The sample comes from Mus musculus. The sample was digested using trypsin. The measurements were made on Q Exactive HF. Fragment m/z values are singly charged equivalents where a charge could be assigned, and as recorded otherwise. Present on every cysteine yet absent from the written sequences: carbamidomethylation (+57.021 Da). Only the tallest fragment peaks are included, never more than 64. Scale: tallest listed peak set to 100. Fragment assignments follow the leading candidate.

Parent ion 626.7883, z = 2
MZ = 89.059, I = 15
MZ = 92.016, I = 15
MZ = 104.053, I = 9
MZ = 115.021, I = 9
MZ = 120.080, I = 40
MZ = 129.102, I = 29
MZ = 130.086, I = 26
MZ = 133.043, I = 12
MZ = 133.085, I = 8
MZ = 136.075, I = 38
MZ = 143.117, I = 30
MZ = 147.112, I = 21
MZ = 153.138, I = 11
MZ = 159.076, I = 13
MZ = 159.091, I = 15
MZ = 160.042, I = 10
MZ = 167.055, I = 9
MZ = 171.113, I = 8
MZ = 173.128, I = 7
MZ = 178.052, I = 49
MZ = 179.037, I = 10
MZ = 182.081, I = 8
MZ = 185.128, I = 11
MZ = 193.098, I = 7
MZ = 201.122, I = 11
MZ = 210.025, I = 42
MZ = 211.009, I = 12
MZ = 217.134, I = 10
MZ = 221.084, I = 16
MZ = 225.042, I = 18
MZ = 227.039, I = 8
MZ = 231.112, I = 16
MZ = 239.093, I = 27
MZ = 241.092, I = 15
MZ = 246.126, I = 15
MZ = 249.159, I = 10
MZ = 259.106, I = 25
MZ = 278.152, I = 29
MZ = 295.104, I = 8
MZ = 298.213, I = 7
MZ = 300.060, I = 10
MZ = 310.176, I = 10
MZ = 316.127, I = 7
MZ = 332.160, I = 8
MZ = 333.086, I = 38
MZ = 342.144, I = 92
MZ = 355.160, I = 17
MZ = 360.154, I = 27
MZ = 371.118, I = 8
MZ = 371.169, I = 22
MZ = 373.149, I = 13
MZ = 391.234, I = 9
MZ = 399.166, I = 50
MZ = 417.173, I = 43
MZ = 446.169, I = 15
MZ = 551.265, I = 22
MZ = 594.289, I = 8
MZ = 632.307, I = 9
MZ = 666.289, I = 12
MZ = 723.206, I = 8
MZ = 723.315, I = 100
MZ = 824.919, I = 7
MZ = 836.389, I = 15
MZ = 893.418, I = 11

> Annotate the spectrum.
[(104.053, "Imm-M"), (120.080, "Imm-F"), (129.102, "y1-H2O"), (130.086, "y1-NH3"), (133.043, "Imm-C(cam)"), (143.117, "int GL-CO"), (147.112, "y1"), (159.076, "int TG"), (171.113, "int GL"), (231.112, "a2"), (259.106, "b2"), (278.152, "y2"), (332.160, "a3"), (333.086, "int GDC"), (342.144, "b3-H2O"), (360.154, "b3"), (391.234, "y3"), (399.166, "b4-H2O"), (417.173, "b4"), (446.169, "int LGDC"), (551.265, "y4"), (666.289, "y5"), (723.315, "y6"), (836.389, "y7"), (893.418, "y8")]

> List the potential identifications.
[Gln->pyro-Glu]-QFTGLGDCIMK, 99%

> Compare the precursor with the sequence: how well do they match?
From the calculated m/z, 626.7887, an error of -0.6 ppm follows.

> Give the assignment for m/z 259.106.
Ion: b2. m/z: 259.106. Corresponds to the first 2 residues (QF), charge 1+.